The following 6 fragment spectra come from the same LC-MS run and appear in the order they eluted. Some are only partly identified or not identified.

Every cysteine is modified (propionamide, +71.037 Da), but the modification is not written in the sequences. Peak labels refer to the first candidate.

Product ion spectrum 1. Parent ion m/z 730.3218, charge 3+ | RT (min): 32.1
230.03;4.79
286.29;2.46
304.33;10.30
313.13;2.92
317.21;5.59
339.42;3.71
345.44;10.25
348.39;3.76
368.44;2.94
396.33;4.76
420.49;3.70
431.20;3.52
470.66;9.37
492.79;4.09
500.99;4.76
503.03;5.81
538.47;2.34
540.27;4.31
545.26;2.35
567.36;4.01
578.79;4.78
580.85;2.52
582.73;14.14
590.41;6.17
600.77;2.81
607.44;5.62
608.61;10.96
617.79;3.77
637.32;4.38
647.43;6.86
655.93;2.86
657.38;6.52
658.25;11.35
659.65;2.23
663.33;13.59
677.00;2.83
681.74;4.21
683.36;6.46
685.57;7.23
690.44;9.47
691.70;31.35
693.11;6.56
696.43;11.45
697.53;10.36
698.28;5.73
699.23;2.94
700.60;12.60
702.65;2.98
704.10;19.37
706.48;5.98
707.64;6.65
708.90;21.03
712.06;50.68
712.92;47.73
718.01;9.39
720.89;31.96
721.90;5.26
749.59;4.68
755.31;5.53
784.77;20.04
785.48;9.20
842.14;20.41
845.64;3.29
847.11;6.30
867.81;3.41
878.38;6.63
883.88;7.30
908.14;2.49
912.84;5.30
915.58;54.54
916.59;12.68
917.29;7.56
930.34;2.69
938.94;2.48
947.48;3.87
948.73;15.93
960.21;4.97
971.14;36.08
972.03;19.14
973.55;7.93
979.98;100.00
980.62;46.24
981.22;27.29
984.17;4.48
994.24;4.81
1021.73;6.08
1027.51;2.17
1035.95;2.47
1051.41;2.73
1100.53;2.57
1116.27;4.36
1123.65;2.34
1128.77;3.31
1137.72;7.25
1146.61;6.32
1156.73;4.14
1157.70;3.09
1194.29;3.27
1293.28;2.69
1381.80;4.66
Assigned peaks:
y11 2+: 655.93
y12: 1381.80
y14 2+: 784.77
y15 2+: 842.14
y16 2+: 915.58
y17 2+: 979.98
y18 3+: 696.43
b2: 230.03
b8: 878.38
b11: 1194.29
y17-H2O 2+: 971.14
b13 2+ or y12 2+: 691.70
Peptide: TQEM[Oxidation]DGEASNDSTINEFKR with an M+1 precursor
Match confidence: favoured, 80%
Not ruled out: another sequence or form, outside chance, 20%
Precursor neutral mass: 2187.944 Da (M+1 peak)

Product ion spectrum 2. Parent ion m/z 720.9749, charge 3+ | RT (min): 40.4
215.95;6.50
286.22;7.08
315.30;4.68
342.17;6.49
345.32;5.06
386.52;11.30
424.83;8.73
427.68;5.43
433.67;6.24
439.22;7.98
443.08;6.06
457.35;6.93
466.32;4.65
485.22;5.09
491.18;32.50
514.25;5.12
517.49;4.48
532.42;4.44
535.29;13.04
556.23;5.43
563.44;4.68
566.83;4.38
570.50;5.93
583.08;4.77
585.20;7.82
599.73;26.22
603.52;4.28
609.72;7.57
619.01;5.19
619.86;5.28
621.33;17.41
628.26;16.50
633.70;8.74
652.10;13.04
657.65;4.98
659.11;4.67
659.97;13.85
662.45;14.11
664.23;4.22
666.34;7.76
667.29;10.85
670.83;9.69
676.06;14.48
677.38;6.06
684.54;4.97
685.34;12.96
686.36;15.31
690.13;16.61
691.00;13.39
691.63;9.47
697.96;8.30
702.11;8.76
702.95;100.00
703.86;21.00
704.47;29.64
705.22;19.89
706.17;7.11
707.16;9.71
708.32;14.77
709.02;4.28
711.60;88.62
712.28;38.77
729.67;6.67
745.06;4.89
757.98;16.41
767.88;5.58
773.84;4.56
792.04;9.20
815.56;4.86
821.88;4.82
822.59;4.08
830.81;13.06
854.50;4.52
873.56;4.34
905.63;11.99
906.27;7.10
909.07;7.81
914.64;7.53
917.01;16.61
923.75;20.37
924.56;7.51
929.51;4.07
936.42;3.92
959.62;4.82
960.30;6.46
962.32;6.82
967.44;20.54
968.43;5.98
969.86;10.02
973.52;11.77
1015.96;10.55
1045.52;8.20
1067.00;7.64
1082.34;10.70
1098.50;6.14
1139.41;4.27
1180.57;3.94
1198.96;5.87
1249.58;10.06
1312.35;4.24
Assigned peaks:
y3: 315.30
y5: 514.25
y8 2+: 424.83
y9: 905.63
y10: 962.32
y18 2+: 909.07
b8: 708.32
b12 2+: 599.73
b14: 1312.35
b15 2+: 685.34
b19 2+: 923.75
b8-H2O: 690.13
b16-H2O 2+: 757.98
y6 or b13 2+: 628.26
Peptide: NDGGGSGYNDNFGGGYNQAPAK with an M+1 precursor
Match confidence: probable, 85%
Not ruled out: another sequence or form, outside chance, 15%
Protein match: Single-stranded DNA-binding protein (CPZ25_013170, A0A4P9CBM4) | Species: Eubacterium maltosivorans | Precursor neutral mass: 2159.903 Da (M+1 peak)

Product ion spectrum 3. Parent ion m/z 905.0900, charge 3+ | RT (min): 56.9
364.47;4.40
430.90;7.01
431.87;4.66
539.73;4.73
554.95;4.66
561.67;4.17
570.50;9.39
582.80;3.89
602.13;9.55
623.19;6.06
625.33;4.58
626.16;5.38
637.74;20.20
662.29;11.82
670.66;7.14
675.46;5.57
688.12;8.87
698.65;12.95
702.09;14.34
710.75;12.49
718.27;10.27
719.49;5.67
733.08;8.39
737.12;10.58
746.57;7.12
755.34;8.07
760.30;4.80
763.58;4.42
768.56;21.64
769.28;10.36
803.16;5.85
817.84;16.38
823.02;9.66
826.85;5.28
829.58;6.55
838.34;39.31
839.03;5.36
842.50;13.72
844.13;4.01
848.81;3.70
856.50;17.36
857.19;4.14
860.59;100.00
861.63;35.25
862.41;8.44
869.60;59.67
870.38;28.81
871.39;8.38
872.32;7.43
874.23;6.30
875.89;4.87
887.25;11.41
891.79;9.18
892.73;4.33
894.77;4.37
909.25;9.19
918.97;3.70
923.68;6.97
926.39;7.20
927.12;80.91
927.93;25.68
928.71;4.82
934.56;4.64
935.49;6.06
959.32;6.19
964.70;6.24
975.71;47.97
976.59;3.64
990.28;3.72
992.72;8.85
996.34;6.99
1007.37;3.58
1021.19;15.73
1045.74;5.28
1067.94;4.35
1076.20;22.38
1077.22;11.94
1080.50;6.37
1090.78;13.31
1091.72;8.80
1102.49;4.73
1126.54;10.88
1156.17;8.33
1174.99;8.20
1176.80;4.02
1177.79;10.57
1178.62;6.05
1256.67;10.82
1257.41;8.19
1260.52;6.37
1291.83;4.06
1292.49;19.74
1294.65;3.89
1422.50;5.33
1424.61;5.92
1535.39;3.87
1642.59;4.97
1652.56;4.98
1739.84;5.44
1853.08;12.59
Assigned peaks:
y4: 561.67
y6: 763.58
y7: 860.59
y7 2+: 430.90
y9: 1090.78
y10: 1177.79
y11: 1292.49
y21 2+: 1256.67
y21 3+: 838.34
b3: 364.47
b7: 848.81
b11: 1291.83
b13 2+: 768.56
b15 2+: 869.60
b16: 1853.08
b16 2+: 927.12
b19 3+: 718.27
y6-NH3: 746.57
y7-H2O: 842.50
b11-H2O 2+: 637.74
b12-H2O 2+: 702.09
y8 or b17 2+: 975.71
y7 M+1: 861.63
y9 M+1: 1091.72
y10 M+1: 1178.62
Peptide: TVYEARKDNLTEDSDDPSDVLCR with an M+1 precursor
Match confidence: secure, 99%
Not ruled out: none
Protein match: Uncharacterized protein (CPZ25_005900, A0A2A5T8K4) | Species: Eubacterium maltosivorans | Precursor neutral mass: 2712.248 Da (M+1 peak)

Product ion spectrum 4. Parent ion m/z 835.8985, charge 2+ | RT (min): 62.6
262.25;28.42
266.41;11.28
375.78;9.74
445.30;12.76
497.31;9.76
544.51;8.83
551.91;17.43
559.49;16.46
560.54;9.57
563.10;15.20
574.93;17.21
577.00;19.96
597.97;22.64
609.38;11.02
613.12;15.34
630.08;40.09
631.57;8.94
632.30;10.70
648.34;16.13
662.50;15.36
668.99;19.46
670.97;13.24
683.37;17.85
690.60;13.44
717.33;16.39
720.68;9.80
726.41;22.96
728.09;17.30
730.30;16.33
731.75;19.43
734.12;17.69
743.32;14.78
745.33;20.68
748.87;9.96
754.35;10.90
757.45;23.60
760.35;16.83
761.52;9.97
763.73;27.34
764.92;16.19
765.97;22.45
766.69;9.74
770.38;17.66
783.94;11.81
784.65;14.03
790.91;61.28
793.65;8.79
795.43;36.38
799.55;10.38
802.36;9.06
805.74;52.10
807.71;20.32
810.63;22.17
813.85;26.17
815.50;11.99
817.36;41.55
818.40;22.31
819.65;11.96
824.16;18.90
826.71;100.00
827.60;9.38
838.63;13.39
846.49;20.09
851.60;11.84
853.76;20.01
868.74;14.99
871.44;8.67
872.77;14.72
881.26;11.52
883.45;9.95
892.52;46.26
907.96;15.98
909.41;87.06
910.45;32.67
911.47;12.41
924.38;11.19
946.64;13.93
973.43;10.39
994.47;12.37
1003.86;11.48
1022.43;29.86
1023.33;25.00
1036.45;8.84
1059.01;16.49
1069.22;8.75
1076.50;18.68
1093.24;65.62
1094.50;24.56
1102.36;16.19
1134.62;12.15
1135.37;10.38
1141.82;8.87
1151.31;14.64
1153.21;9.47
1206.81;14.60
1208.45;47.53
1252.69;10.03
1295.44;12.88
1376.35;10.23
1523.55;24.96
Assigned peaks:
y6: 632.30
y7: 795.43
y8: 909.41
y9: 1022.43
y10: 1093.24
b6: 648.34
b14: 1523.55
y10-NH3: 1076.50
b6-H2O: 630.08
b7-H2O: 743.32
b10-NH3: 1135.37
precursor-H2O 2+: 826.71
y8 M+1: 910.45
Peptide: EGYNIAINYNGNAEK with an M+1 precursor
Match confidence: secure, 99%
Not ruled out: none
Protein match: 3-oxoacyl-[acyl-carrier-protein] reductase (fabG, A0A4P9C3S2) | Species: Eubacterium maltosivorans | Precursor neutral mass: 1669.782 Da (M+1 peak)

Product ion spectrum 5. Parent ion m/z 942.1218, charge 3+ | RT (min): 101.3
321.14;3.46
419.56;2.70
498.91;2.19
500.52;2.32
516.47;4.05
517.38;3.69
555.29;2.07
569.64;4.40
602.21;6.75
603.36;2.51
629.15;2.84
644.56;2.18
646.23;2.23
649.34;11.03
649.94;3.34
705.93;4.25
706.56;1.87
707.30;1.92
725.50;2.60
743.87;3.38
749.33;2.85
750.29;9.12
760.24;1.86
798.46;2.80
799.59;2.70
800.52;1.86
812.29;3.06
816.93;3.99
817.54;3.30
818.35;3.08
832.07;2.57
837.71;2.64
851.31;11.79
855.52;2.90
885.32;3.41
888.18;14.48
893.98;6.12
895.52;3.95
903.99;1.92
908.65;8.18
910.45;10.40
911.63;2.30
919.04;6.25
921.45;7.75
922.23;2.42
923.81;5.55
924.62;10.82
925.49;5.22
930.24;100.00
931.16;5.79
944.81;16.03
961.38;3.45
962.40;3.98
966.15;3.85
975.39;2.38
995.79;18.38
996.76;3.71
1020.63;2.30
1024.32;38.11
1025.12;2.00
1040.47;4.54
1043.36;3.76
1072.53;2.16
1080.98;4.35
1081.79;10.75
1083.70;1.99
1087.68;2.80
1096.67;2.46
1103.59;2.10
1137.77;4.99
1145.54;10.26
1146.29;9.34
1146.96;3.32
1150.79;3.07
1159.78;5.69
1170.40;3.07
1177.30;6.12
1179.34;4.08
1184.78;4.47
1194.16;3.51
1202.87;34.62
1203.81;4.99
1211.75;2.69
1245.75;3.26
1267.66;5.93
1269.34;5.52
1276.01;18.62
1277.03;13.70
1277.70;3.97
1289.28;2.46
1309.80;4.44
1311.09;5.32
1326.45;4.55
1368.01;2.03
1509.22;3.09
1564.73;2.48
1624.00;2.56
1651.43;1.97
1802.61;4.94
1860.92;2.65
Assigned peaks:
y6: 602.21
y10: 1087.68
y12 2+: 649.34
y13 2+: 705.93
y17 2+: 930.24
y18 2+: 995.79
y19 2+: 1024.32
y22 2+: 1202.87
y23 2+: 1276.01
y23 3+: 851.31
b12: 1326.45
b6-NH3: 646.23
y24-H2O 3+ or y24-NH3 3+: 888.18
y21 2+ or b11-H2O: 1145.54
y6 M+1: 603.36
Peptide: GSQFNENGMPTYSLPLKIEDAPEGTK with an M+1 precursor
Match confidence: probable, 95%
Not ruled out: none
Protein match: YbhB/YbcL family Raf kinase inhibitor-like protein (CPZ25_012820, A0A4P9C9E1) | Species: Eubacterium maltosivorans | Precursor neutral mass: 2823.344 Da (M+1 peak)

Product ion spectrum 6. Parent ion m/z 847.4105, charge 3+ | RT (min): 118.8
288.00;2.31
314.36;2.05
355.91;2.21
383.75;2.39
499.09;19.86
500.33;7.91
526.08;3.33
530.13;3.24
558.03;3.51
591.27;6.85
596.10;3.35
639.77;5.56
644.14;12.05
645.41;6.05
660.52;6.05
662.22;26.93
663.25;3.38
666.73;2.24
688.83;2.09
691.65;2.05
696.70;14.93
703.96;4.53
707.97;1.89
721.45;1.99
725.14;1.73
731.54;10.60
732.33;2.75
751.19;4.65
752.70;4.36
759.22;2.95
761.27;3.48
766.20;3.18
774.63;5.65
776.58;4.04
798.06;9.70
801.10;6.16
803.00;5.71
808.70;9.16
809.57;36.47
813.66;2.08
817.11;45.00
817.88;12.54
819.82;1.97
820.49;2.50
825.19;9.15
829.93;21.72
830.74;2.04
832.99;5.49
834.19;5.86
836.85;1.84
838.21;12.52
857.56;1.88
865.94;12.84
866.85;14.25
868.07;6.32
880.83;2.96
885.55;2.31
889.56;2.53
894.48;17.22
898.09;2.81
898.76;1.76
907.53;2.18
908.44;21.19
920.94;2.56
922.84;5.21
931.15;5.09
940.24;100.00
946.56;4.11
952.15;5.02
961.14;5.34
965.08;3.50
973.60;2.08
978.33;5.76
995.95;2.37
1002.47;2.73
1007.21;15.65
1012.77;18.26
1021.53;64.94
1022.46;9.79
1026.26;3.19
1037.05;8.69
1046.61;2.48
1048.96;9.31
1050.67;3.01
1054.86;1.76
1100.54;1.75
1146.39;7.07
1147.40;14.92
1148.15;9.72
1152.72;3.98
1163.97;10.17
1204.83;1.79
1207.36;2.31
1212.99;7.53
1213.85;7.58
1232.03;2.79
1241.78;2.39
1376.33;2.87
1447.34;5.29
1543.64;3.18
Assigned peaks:
y4: 499.09
y5: 662.22
y7: 908.44
y11 2+: 696.70
b8: 761.27
b17 2+: 817.11
b18 2+: 866.85
b19 2+: 940.24
b20 2+: 1021.53
b22 2+: 1147.40
y5-H2O: 644.14
b20-H2O 2+: 1012.77
y5 M+1: 663.25
Peptide: AIGHLDPGAASSAEILEVFYN[Deamidated]HMP
Match confidence: probable, 90%
Not ruled out: none
Protein match: phosphoenolpyruvate--glycerone phosphotransferase (dhaL, A0A4V1GM94) | Species: Eubacterium maltosivorans | Precursor neutral mass: 2539.210 Da

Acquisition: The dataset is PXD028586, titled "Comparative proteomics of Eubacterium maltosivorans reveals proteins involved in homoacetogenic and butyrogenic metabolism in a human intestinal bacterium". Biological source: Eubacterium maltosivorans. Conditions of this sample: material: cells; time: late exponential phase. The peptides come from proteins digested with trypsin. Peptides were fragmented with CID and the spectra were recorded on LTQ Orbitrap. Fragment masses are of low resolution, good to about 0.5 m/z.